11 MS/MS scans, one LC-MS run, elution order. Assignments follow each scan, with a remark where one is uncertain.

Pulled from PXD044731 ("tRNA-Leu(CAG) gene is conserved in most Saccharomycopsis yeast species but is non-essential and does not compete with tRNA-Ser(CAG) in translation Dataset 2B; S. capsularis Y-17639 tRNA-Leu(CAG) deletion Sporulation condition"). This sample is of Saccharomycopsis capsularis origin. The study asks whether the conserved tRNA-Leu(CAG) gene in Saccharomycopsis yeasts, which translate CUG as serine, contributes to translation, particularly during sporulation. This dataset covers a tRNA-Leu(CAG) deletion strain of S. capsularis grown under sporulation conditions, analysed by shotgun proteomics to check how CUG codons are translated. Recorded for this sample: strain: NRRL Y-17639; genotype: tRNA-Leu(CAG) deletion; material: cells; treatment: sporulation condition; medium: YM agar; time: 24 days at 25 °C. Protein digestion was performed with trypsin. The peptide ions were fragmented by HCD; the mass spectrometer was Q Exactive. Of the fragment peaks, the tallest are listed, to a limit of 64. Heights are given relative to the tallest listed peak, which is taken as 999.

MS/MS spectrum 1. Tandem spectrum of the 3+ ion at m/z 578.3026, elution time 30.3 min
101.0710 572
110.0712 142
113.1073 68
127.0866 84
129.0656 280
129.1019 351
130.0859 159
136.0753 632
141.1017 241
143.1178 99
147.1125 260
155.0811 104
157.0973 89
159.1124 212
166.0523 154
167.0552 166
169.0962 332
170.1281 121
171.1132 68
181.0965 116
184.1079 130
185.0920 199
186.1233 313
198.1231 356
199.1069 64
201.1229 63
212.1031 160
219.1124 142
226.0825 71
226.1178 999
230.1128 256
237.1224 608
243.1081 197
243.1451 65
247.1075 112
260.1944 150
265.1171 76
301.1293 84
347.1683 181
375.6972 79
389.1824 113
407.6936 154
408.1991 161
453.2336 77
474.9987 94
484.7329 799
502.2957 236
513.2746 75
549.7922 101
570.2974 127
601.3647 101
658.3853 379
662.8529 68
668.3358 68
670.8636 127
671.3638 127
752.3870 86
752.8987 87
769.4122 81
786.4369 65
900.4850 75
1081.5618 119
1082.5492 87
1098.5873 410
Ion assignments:
mz,ion
147.1125,y1+
260.1944,y2+
502.2957,y4+
601.3647,y5+
658.3853,y6+
786.4369,y7+
900.4850,y8+
1098.5873,y10+
549.7922,y10++
670.8636,y12++
752.3870,y13++
129.0656,b2+
230.1128,b3+
129.1019,y1-H2O+
130.0859,y1-NH3+
769.4122,y7-NH3+
1081.5618,y10-NH3+
212.1031,b3-H2O+
408.1991,b8-H2O++
101.0710,a2+
136.0753,imm(Y)
671.3638,y12++ isotope
Rank 1: GATYGK(cam)PTNQGVNQLK
Chance of being right: 75%
Alternative assignments: n/a
Precursor neutral mass: 1731.886 Da

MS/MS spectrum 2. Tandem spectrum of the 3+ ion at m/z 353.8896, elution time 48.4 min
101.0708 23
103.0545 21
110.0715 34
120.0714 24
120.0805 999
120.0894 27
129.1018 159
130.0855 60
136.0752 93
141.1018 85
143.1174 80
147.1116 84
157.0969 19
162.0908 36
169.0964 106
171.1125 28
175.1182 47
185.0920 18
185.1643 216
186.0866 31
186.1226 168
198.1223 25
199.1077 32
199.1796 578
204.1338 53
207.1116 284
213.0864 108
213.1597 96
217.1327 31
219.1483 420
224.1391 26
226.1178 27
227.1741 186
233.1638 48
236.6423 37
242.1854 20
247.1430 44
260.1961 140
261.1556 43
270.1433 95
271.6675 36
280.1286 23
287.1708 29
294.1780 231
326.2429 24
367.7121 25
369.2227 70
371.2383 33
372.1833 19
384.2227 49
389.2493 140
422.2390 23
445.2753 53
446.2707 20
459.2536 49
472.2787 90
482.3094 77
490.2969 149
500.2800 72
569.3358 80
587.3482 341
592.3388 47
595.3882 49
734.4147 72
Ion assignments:
mz,ion
147.1116,y1+
204.1338,y2+
389.2493,y3+
490.2969,y4+
587.3482,y5+
294.1780,y5++
734.4147,y6+
367.7121,y6++
227.1741,b2+
326.2429,b3+
129.1018,y1-H2O+
130.0855,y1-NH3+
186.1226,y2-H2O+
371.2383,y3-H2O+
569.3358,y5-H2O+
199.1796,a2+
171.1125,internal PT-CO
185.1643,internal IV-CO
199.1077,internal PT
213.1597,internal IV
219.1483,internal VF-CO
247.1430,internal VF
287.1708,internal TK(cam)
384.2227,internal PTK(cam)
120.0805,imm(F)
Rank 1: LIVFPTK(cam)GK
Chance of being right: 75%
Alternative assignments: n/a
Precursor neutral mass: 1058.647 Da

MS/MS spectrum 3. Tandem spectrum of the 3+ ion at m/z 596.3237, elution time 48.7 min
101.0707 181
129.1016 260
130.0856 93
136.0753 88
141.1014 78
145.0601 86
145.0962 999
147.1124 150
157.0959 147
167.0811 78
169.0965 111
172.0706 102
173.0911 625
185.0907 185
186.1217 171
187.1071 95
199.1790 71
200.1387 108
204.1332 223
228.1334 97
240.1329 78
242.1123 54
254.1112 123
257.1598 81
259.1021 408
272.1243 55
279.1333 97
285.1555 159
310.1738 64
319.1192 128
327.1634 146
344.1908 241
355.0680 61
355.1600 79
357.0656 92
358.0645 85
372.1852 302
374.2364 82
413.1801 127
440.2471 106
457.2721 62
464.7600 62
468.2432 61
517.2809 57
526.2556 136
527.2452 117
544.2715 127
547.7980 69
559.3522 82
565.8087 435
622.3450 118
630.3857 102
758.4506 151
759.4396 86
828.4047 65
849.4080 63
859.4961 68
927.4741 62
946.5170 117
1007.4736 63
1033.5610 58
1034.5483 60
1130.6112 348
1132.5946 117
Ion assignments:
mz,ion
147.1124,y1+
204.1332,y2+
374.2364,y4+
559.3522,y5+
630.3857,y6+
758.4506,y8+
859.4961,y9+
946.5170,y10+
1033.5610,y11+
517.2809,y11++
1130.6112,y12+
565.8087,y12++
622.3450,y13++
173.0911,b2+
544.2715,b6+
129.1016,y1-H2O+
130.0856,y1-NH3+
186.1217,y2-H2O+
187.1071,y2-NH3+
464.7600,y10-H2O++
242.1123,b3-H2O+
413.1801,b5-H2O+
526.2556,b6-H2O+
527.2452,b6-NH3+
145.0962,a2+
145.0601,internal SG
157.0959,internal VG
167.0811,internal PS-H2O
172.0706,internal GN
185.0907,internal PS
200.1387,internal NI-CO
228.1334,internal NI
254.1112,internal PSS-H2O
257.1598,internal AK(cam)
259.1021,internal SGN
272.1243,internal PSS
285.1555,internal GNI
372.1852,internal SGNI
Rank 1: TASGNIIPSSTGAAK(cam)AVGK
Chance of being right: 90%
Alternative assignments: n/a
Mass error: -5.1 ppm | Share of listed intensity explained: 74% | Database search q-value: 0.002 | Protein match: Glyceraldehyde-3-phosphate dehydrogenase (DASC09_001690, A0AAV5QDP2) | Residues: 198-216 | Precursor neutral mass: 1785.949 Da

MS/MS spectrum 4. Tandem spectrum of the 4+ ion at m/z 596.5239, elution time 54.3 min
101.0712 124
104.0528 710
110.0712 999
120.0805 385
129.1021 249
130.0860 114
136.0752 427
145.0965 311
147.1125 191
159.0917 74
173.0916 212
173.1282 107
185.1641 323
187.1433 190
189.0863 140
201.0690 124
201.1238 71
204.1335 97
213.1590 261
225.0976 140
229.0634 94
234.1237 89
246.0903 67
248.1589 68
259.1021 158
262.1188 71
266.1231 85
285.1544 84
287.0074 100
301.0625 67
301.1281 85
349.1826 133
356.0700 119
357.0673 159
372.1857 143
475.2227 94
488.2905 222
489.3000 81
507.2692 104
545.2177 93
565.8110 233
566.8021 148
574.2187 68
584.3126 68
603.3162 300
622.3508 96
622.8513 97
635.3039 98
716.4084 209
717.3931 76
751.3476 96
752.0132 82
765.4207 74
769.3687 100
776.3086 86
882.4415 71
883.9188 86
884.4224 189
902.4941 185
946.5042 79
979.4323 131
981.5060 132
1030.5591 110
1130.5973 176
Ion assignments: -
Rank 1: not identified
Precursor neutral mass: 2382.066 Da

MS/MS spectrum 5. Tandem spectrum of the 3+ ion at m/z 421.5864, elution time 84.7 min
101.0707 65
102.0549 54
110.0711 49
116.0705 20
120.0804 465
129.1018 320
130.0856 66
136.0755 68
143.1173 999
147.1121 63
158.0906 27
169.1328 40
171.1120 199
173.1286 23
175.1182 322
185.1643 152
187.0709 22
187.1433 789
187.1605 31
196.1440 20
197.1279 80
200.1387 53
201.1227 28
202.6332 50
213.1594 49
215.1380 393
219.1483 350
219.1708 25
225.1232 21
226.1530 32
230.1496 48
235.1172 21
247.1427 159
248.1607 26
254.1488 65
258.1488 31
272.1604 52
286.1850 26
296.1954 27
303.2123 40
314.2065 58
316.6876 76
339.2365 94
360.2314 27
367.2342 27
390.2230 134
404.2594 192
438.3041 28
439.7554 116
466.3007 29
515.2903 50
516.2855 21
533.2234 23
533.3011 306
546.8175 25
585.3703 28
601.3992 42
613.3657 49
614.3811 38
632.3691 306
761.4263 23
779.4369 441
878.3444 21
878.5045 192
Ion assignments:
mz,ion
175.1182,y1+
303.2123,y2+
404.2594,y3+
202.6332,y3++
533.3011,y4+
632.3691,y5+
316.6876,y5++
779.4369,y6+
390.2230,y6++
878.5045,y7+
439.7554,y7++
546.8175,y9++
171.1120,b2+
272.1604,b3+
158.0906,y1-NH3+
286.1850,y2-NH3+
515.2903,y4-H2O+
258.1488,y4-H2O++
761.4263,y6-H2O+
254.1488,b3-H2O+
367.2342,b4-H2O+
466.3007,b5-H2O+
613.3657,b6-H2O+
143.1173,a2+
185.1643,internal LV-CO
187.1433,internal LT-CO
197.1279,internal LT-H2O
213.1594,internal LV
215.1380,internal LT
219.1483,internal VF-CO
230.1496,internal TK
247.1427,internal VF
296.1954,internal TLV-H2O
314.2065,internal TLV
102.0549,imm(E)
120.0804,imm(F)
Rank 1: GLTLVFVETKR
Chance of being right: 99%
Alternative assignments: n/a
Mass error: -1.6 ppm | Share of listed intensity explained: 83% | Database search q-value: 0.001 | Protein match: RNA helicase (DASC09_000610, A0AAV5QD93) | Residues: 418-428 | Precursor neutral mass: 1261.737 Da

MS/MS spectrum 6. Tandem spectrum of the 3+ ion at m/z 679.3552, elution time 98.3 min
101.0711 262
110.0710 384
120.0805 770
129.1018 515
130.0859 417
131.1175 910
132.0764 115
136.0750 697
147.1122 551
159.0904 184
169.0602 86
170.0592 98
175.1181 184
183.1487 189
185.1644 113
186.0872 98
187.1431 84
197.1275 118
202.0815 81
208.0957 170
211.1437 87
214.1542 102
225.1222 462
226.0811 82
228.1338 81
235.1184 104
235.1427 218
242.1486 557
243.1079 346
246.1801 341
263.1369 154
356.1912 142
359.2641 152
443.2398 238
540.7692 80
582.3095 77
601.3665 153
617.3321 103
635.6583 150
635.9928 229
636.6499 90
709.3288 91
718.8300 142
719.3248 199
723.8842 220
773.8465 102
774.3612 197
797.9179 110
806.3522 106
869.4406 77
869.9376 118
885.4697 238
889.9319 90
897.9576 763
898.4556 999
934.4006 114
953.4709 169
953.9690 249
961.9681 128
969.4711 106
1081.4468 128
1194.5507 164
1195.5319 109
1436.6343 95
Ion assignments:
mz,ion
147.1122,y1+
246.1801,y2+
359.2641,y3+
601.3665,y5+
723.8842,y12++
869.4406,y15++
897.9576,y16++
242.1486,b2+
356.1912,b4+
129.1018,y1-H2O+
130.0859,y1-NH3+
953.4709,y17-NH3++
225.1222,b2-NH3+
214.1542,a2+
202.0815,internal GGS
243.1079,internal QGG
101.0711,imm(Q)
120.0805,imm(F)
869.9376,y15++ isotope
898.4556,y16++ isotope
953.9690,y17-NH3++ isotope
Rank 1: IQGGSFGNREEFINQLVK
Chance of being right: 90%
Alternative assignments: n/a
Mass error: -2.4 ppm | Share of listed intensity explained: 51% | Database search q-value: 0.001 | Protein match: Ribosomal 60S subunit protein L7A (DASC09_000330, A0AAV5QD89) | Residues: 234-251 | Precursor neutral mass: 2035.044 Da

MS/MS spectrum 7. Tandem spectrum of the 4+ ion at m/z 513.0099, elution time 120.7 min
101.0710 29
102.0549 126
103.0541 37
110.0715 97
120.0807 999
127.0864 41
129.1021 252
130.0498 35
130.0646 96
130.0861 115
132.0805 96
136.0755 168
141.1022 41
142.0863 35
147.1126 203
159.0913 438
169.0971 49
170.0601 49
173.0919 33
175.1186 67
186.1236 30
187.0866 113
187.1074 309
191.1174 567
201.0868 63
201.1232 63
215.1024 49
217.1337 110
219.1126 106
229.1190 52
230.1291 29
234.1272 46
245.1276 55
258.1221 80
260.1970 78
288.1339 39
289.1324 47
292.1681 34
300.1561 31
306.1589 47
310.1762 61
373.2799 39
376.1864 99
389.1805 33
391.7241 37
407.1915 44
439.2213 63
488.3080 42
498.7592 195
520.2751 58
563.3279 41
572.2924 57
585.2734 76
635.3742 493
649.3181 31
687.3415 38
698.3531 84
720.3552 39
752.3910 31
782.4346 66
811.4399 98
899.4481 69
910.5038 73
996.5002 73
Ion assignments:
mz,ion
147.1126,y1+
310.1762,y2+
439.2213,y3+
752.3910,y5+
498.7592,y7++
572.2924,y8++
292.1681,b2+
407.1915,b3+
520.2751,b4+
649.3181,b5+
720.3552,b6+
129.1021,y1-H2O+
130.0861,y1-NH3+
389.1805,b3-H2O+
687.3415,internal PFQK(cam)E
101.0710,imm(Q)
102.0549,imm(E)
120.0807,imm(F)
136.0755,imm(Y)
159.0913,imm(W)
Rank 1: KYDLEAWFPFQK(cam)EYK
Chance of being right: 70%
Alternative assignments: n/a
Precursor neutral mass: 2048.010 Da

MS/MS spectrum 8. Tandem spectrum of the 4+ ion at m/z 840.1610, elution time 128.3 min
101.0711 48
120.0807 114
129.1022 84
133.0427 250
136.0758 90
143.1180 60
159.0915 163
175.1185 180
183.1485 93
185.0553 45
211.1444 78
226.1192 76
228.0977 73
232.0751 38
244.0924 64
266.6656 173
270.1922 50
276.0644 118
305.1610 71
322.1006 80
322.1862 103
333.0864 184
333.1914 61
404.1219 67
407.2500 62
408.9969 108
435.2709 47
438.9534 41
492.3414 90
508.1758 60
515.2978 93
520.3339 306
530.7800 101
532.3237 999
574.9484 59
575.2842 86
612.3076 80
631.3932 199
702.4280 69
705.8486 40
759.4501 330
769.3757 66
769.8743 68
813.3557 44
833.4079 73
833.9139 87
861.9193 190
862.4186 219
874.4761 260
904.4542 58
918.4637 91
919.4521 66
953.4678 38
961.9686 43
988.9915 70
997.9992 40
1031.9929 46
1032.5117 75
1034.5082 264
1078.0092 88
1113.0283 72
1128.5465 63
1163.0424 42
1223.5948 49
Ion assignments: -
Rank 1: not identified
Precursor neutral mass: 3356.615 Da

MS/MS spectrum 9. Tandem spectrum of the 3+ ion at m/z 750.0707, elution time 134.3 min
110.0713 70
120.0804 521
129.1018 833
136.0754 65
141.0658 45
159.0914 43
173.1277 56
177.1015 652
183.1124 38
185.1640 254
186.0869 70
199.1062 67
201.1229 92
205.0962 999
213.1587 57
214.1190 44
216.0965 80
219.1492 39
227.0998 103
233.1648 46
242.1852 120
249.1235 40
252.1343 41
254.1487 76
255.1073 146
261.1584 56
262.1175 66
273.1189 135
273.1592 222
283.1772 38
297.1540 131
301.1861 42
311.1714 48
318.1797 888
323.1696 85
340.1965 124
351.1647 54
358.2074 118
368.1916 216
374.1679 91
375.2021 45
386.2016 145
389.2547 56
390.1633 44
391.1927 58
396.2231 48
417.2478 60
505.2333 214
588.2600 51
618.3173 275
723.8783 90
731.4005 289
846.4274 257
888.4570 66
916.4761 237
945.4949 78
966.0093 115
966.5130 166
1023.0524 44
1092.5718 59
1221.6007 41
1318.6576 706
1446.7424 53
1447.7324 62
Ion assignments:
mz,ion
391.1927,y3+
505.2333,y4+
618.3173,y5+
731.4005,y6+
846.4274,y7+
945.4949,y8+
1092.5718,y9+
1221.6007,y10+
1318.6576,y11+
1446.7424,y12+
723.8783,y12++
916.4761,y17++
966.0093,y18++
205.0962,b2+
318.1797,b3+
417.2478,b4+
374.1679,y3-NH3+
177.1015,a2+
389.2547,a4+
173.1277,internal SL-CO
183.1124,internal SL-H2O
185.1640,internal LV-CO
186.0869,internal GGA
199.1062,internal PE-CO
201.1229,internal SL
213.1587,internal LV
214.1190,internal VGG
216.0965,internal GAS
227.0998,internal PE
233.1648,internal FL-CO
242.1852,internal LK
261.1584,internal FL
273.1189,internal GGAS
588.2600,internal PEFVD
120.0804,imm(F)
966.5130,y18++ isotope
Rank 1: GFLVGGASLKPEFVDIINSRE
Chance of being right: 99%
Alternative assignments: n/a
Mass error: +0.2 ppm | Share of listed intensity explained: 71% | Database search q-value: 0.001 | Protein match: Triosephosphate isomerase (DASC09_015520, A0AAV5QHG6) | Residues: 231-251 | Precursor neutral mass: 2247.190 Da

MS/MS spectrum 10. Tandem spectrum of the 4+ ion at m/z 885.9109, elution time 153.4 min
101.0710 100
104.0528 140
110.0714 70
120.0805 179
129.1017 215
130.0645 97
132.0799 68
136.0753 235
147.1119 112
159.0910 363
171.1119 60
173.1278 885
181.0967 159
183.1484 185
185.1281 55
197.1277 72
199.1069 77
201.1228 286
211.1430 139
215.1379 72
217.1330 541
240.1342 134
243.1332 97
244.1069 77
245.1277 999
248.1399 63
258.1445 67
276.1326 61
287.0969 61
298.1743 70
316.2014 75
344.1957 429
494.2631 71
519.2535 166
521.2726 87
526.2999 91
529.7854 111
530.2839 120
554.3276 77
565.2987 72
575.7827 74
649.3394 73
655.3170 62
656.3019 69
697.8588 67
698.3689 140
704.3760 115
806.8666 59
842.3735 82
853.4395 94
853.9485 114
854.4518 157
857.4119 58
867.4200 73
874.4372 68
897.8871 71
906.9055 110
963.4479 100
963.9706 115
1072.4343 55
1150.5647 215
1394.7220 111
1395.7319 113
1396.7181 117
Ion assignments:
mz,ion
147.1119,y1+
519.2535,y4+
704.3760,y5+
867.4200,y6+
1150.5647,y8+
575.7827,y8++
806.8666,y12++
842.3735,y13++
906.9055,y14++
963.4479,y15++
201.1228,b2+
298.1743,b3+
129.1017,y1-H2O+
258.1445,y2-H2O+
897.8871,y14-H2O++
526.2999,b5-H2O+
173.1278,a2+
287.0969,internal NGD
344.1957,internal VPF
554.3276,internal PFVPI
655.3170,internal PISGWN
104.0528,imm(M)
120.0805,imm(F)
136.0753,imm(Y)
159.0910,imm(W)
Rank 1: TVPFVPISGWNGDNMIEASTNC(cam)PWYK(cam)GWEK
Chance of being right: 40%
Alternative assignments: n/a
Precursor neutral mass: 3539.614 Da

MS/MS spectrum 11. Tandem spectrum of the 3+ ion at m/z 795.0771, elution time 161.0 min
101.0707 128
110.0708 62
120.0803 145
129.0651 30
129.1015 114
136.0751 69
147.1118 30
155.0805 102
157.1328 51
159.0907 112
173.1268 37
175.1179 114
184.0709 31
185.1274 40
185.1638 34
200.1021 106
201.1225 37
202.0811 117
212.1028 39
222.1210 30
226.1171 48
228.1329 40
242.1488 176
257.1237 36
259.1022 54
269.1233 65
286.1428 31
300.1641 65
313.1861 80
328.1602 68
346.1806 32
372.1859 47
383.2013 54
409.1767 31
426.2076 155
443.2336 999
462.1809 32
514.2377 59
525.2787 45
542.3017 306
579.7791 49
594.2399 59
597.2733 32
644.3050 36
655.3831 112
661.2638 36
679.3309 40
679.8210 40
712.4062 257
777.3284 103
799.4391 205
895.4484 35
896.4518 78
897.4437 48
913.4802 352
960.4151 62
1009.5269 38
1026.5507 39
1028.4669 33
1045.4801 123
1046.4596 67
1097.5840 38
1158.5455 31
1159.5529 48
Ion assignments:
mz,ion
175.1179,y1+
346.1806,y3+
443.2336,y4+
222.1210,y4++
129.0651,b2+
200.1021,b3+
257.1237,b4+
328.1602,b5+
514.2377,b6+
426.2076,y4-NH3+
101.0707,a2+
300.1641,a5+
269.1233,internal PGN
313.1861,internal LQA
159.0907,imm(W)
Rank 1: GAAGAWMLDGVLQALN(deam)SGIIPGNR via the M+1 peak
Chance of being right: 40%
Alternative assignments: GAAGAWMLDGVLQ(deam)ALNSGIIPGNR via the M+1 peak - 20%; GAAGAWMLDGVLQALNSGIIPGNR via the M+2 peak - 5%
A deamidated peptide is hard to tell from a heavier isotope of the unmodified one.
Precursor neutral mass: 2382.209 Da (M+1 peak)